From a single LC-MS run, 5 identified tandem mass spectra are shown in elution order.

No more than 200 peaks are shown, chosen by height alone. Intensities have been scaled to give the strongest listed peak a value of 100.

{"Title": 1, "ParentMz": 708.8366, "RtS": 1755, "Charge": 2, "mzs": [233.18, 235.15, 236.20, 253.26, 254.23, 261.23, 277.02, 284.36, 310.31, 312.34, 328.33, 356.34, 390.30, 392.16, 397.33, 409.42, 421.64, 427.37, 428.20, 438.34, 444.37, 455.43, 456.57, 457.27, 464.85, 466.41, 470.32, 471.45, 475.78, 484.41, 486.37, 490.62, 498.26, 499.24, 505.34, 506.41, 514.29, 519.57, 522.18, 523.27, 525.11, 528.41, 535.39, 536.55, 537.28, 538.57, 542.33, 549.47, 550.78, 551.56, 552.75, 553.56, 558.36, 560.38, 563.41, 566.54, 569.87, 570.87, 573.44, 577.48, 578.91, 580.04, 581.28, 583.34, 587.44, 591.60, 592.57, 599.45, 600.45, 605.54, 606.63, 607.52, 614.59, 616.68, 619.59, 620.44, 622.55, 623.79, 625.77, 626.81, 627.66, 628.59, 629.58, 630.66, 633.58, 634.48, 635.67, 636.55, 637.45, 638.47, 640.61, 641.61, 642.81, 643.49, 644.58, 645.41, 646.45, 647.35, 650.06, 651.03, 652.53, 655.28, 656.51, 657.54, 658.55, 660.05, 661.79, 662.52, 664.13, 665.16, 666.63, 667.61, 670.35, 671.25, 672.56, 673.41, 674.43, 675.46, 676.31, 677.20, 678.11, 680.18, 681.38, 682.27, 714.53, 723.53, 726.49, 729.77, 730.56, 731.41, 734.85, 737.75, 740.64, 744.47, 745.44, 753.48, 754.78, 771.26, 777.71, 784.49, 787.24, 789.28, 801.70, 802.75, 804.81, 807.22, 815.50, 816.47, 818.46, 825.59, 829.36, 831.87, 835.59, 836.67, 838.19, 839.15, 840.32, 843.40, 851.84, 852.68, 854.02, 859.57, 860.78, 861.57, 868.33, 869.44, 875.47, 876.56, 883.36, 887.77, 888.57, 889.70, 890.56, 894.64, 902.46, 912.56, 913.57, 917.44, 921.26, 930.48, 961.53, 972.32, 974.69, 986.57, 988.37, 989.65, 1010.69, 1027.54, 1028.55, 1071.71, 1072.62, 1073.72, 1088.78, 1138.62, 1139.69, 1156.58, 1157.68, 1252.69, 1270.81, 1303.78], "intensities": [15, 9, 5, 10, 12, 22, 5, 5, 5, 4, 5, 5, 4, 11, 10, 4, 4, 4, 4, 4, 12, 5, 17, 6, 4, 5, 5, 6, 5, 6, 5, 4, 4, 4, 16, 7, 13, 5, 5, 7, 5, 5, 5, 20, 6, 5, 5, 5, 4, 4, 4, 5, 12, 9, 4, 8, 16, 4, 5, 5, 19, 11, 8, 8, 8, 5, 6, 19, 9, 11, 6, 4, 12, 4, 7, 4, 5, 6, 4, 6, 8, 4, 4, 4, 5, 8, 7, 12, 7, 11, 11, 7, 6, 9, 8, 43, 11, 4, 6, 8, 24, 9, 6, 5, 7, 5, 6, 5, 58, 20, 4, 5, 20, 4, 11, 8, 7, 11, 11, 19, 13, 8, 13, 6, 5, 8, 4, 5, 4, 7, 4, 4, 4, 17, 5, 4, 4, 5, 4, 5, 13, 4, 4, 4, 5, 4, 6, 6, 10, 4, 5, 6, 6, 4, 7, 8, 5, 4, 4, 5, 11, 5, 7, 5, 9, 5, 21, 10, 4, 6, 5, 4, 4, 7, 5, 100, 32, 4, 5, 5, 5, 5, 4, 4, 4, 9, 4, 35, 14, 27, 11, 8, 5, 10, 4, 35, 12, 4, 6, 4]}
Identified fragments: a2 at 233.18 | b2 at 261.23 | b3 at 390.30 | y3 at 397.33 | b4 at 505.34 | b4+i at 506.41 | y9(2+) at 514.29 | y10(2+) at 578.91 | y5 at 599.45 | y5+i at 600.45 | y11(2+) at 652.53 | a6 at 675.46 | y7 at 815.50 | b7 at 818.46 | y8 at 912.56 | y8+i at 913.57 | y9 at 1027.54 | y9+i at 1028.55 | y10-18 at 1138.62 | y10-18+i at 1139.69 | y10 at 1156.58 | y10+i at 1157.68
Matches:
  IFEDPTDSDLHK: confident

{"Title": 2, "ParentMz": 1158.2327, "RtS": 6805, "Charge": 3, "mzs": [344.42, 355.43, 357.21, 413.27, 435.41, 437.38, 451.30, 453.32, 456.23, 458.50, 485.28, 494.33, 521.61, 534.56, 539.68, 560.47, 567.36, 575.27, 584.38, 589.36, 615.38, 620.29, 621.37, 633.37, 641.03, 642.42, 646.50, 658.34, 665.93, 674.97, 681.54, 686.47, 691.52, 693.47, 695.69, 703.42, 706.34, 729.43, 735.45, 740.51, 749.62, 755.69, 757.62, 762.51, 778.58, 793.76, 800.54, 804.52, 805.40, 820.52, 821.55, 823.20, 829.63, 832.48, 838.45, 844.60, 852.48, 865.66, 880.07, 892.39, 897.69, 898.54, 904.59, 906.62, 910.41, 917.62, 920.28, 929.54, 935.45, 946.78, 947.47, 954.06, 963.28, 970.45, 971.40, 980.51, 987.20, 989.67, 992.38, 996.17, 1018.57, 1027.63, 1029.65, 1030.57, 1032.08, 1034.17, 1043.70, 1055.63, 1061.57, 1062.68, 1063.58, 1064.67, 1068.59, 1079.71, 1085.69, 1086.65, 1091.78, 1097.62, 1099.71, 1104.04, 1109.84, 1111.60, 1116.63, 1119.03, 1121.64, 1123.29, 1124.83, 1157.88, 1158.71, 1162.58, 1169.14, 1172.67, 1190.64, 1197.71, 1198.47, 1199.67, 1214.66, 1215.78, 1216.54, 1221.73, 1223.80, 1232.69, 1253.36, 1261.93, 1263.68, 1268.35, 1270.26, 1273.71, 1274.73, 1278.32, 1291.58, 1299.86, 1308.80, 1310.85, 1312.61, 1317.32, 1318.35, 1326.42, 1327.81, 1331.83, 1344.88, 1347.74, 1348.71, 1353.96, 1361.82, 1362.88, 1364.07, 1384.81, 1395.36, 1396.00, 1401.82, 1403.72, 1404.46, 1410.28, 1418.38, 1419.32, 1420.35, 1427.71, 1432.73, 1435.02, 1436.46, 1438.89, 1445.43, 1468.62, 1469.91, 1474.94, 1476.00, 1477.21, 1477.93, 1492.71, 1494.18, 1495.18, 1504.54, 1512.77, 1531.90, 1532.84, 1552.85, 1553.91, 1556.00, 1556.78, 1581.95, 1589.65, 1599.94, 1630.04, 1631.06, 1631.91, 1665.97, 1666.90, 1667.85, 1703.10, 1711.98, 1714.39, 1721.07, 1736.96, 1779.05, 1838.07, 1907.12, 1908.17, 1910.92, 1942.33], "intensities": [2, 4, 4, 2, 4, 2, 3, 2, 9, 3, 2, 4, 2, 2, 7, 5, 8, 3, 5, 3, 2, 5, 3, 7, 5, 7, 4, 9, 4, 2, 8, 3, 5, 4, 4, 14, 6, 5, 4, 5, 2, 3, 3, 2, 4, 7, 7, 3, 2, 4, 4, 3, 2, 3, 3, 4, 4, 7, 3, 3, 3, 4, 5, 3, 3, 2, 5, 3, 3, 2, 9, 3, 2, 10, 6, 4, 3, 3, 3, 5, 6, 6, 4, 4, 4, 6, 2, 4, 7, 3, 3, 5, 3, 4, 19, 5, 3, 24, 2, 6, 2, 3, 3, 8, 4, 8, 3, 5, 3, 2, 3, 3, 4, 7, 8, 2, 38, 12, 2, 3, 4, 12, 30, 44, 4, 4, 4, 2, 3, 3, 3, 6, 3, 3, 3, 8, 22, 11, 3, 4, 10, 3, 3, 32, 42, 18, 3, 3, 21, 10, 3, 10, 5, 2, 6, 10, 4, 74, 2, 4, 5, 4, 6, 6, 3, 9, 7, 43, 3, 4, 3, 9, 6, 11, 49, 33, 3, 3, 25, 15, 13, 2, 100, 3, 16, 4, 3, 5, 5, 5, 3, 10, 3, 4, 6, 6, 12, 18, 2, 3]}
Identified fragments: y3 at 355.43 | y6 at 642.42 | y12(2+) at 681.54 | y19(3+) at 703.42 | b8-18 at 820.52 | b8 at 838.45 | b10 at 1079.71 | y10 at 1085.69 | y10+i at 1086.65 | y20(2+) at 1097.62 | b11-18 at 1190.64 | y11 at 1214.66 | y11+i at 1215.78 | y23(2+) at 1261.93 | y24(2+) at 1318.35 | y25-18(2+) or y12-17 at 1344.88 | b13-18 at 1348.71 | y25(2+) at 1353.96 | y12 at 1361.82 | y12+i at 1362.88 | y13 at 1474.94 | y13+i at 1476.00 | y27(2+) at 1477.21 | y14 at 1531.90 | y14+i at 1532.84 | y29(2+) at 1556.00 | y15 at 1631.06 | y15+i at 1631.91 | y17 at 1907.12
Matches:
  FQSSAVM[+15.9949]ALQEASEAYLVGLFEDTNLCAIHAK: fairly confident

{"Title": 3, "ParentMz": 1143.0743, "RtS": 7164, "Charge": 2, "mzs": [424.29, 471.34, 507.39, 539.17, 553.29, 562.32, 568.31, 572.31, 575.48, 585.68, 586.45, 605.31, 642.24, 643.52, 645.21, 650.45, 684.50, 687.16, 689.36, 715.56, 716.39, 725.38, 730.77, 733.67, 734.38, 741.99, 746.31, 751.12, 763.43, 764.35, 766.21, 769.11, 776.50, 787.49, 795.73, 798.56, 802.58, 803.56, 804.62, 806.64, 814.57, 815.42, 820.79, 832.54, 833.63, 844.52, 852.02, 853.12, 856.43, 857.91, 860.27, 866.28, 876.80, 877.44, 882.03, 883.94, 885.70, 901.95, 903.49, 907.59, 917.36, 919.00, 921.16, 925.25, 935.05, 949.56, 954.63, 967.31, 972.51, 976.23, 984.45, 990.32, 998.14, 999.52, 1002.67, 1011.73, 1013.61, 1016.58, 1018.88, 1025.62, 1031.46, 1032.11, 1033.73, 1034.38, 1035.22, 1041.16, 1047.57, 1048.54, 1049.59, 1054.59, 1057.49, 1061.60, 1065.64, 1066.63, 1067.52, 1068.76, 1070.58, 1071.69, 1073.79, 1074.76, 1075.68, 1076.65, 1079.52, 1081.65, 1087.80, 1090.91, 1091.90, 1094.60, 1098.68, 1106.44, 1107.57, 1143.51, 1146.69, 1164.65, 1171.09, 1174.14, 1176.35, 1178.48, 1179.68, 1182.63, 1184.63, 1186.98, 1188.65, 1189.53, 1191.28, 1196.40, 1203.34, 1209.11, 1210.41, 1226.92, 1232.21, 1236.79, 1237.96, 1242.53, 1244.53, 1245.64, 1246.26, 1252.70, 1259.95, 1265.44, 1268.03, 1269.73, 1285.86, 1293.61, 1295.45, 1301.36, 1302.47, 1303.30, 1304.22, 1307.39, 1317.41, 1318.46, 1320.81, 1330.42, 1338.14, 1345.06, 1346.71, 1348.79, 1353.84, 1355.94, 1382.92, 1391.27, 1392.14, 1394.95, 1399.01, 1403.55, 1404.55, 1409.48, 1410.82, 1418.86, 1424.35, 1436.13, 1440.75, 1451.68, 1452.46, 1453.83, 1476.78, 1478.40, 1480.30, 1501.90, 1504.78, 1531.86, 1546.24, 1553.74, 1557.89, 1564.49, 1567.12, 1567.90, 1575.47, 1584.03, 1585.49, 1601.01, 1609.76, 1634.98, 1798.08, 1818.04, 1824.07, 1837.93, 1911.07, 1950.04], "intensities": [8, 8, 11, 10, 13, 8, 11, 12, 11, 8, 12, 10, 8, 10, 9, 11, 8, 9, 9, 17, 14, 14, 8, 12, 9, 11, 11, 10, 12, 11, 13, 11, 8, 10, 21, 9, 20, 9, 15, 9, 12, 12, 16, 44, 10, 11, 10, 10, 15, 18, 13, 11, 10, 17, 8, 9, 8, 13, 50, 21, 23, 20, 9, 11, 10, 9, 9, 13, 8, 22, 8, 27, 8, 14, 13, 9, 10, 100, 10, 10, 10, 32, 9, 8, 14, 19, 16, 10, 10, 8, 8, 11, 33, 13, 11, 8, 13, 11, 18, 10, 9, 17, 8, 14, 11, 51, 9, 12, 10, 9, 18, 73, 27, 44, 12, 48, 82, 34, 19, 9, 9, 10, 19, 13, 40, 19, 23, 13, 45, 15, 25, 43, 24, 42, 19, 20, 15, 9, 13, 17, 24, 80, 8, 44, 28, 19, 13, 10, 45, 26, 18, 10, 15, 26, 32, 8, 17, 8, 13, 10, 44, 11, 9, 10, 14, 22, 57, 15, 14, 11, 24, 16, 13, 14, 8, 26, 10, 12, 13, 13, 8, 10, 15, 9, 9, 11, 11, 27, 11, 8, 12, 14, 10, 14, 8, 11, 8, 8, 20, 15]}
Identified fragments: y5-17 at 471.34 | b5 at 572.31 | b7-18 at 814.57 | b7-17 at 815.42 | b7 at 832.54 | b7+i at 833.63 | b8-18 at 885.70 | b8 at 903.49 | b18(2+) at 984.45 | b9-17 at 999.52 | b9 at 1016.58 | b20(2+) at 1090.91 | y12 at 1269.73 | y13 at 1382.92 | b13 at 1404.55 | y14 at 1453.83 | b14-18 at 1501.90 | y15 at 1601.01 | b15 at 1634.98 | b17 at 1911.07 | b18-18 at 1950.04
Matches:
  VDKNDIFAIGSLMDDYLGLVS: confident

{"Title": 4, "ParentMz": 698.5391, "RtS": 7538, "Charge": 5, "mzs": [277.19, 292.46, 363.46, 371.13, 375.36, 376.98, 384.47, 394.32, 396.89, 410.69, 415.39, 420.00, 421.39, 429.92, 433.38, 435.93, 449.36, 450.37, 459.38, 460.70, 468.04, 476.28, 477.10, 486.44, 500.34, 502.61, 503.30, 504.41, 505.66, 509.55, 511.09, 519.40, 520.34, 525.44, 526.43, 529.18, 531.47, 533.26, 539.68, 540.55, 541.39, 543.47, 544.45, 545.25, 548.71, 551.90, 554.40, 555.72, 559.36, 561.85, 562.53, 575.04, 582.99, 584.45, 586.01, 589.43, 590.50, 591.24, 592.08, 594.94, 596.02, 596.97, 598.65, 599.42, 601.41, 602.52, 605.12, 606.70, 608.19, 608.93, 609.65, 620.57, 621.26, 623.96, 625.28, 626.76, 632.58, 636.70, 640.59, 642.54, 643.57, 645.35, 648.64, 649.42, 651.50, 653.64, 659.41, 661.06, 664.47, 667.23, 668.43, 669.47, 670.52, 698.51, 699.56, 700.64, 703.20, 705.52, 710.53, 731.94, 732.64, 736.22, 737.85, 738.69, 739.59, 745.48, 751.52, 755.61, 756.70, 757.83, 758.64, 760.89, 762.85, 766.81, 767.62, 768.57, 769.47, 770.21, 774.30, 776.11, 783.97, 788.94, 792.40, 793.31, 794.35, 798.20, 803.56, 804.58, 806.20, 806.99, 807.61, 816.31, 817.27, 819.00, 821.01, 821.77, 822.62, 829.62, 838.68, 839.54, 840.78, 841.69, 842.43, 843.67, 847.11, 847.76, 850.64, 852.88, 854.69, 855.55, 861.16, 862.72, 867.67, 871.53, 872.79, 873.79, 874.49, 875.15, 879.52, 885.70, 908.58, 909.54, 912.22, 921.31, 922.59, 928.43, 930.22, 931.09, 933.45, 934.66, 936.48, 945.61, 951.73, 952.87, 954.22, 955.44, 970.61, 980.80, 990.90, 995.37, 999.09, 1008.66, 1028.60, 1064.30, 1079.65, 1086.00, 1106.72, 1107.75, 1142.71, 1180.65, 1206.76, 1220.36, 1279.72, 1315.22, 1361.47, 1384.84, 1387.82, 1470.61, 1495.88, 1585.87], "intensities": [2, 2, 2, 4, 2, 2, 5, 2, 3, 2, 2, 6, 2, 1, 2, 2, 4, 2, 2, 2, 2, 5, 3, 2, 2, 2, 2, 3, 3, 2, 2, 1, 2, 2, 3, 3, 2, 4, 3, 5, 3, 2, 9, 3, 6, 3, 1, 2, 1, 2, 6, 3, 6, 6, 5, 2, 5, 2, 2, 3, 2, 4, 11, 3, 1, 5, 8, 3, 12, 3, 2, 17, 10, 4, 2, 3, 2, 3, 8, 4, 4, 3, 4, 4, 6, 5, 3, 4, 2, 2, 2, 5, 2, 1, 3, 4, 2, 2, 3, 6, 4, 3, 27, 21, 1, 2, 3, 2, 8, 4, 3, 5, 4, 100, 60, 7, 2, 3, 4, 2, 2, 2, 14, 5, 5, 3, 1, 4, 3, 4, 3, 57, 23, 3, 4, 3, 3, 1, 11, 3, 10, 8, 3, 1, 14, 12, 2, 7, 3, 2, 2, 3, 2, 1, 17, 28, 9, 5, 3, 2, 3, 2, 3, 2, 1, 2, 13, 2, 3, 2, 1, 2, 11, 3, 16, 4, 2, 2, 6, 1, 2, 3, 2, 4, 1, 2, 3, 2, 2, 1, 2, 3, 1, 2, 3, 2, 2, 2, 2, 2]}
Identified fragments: b3 at 363.46 | y5 at 539.68 | b11(2+) at 605.12 | y11(2+) at 608.19 | b6 at 620.57 | b12(2+) at 640.59 | y6 at 642.54 | y7 at 755.61 | y14(2+) at 766.81 | y15(2+) at 816.31 | b8 at 838.68 | b8+i at 839.54 | y23(3+) at 847.11 | y16(2+) at 872.79 | b16(2+) at 873.79 | b17(2+) at 930.22 | b9 at 951.73 | b9+i at 952.87 | y17(2+) at 954.22
Matches:
  FQSSAVM[+15.9949]ALQEACEAYLVGLFEDTNLCAIHAK: fairly confident

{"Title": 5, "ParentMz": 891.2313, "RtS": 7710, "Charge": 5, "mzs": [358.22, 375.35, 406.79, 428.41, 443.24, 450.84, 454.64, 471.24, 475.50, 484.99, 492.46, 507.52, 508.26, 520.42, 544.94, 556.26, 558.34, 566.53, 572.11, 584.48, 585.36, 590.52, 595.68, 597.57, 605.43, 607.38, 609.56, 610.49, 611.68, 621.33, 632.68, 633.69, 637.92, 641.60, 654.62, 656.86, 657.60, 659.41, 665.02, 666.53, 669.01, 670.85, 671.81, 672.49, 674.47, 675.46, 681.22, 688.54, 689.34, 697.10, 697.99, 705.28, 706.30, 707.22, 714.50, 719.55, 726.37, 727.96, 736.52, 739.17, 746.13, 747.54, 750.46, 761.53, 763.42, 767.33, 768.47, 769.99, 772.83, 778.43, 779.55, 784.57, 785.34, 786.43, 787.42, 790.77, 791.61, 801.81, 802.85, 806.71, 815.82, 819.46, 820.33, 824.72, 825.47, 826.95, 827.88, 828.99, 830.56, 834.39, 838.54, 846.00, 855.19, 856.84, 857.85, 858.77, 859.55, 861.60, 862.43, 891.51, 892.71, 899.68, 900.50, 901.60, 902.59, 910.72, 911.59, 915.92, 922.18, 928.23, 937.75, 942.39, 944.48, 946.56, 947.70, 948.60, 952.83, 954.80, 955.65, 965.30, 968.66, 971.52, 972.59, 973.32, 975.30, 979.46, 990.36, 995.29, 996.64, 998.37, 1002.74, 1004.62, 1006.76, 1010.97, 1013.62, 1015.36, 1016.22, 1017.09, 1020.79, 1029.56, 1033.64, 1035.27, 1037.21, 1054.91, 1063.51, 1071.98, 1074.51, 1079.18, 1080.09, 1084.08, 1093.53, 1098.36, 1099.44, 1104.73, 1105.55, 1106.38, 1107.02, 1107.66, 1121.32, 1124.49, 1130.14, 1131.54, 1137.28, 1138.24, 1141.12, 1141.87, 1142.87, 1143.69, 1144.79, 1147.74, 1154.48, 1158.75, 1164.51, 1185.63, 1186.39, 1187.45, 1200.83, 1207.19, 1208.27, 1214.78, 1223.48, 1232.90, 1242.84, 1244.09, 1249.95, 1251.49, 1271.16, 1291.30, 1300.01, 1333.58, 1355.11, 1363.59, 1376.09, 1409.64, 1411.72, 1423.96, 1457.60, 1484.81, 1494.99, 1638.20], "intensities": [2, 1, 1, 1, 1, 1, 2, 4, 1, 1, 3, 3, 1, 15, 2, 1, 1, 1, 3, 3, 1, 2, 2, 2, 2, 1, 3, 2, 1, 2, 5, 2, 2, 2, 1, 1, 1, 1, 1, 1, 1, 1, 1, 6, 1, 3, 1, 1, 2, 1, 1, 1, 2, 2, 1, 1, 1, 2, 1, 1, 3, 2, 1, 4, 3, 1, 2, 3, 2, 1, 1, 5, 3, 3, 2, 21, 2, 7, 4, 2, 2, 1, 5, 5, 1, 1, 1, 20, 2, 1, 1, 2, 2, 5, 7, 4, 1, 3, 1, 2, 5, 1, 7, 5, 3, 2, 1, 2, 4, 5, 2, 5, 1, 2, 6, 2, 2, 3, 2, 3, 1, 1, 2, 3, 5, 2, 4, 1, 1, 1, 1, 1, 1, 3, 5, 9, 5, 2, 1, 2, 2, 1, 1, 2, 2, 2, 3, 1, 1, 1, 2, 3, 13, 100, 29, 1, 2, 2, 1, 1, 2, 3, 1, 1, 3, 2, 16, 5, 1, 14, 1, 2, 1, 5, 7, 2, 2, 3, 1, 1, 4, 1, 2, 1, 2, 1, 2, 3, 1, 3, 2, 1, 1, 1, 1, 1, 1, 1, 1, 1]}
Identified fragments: y5 at 609.56 | b6 at 672.49 | y21(3+) at 790.77 | b8 at 900.50 | b8+i at 901.60 | b9 at 1013.62 | y18(2+) at 1015.36 | b10 at 1142.87 | b10+i at 1143.69
Matches:
  QALDMILDLEPDEELEDNPNQSDLIEQAAEMLYGLIHAR: fairly confident

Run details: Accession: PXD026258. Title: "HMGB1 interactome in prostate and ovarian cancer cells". Species of origin: Homo sapiens. Recorded for this sample: material: cancer cells. Proteolytic enzyme: trypsin. Which instrument and fragmentation? LTQ Orbitrap Velos and CID. Expect fragment mass errors of up to 0.5 m/z.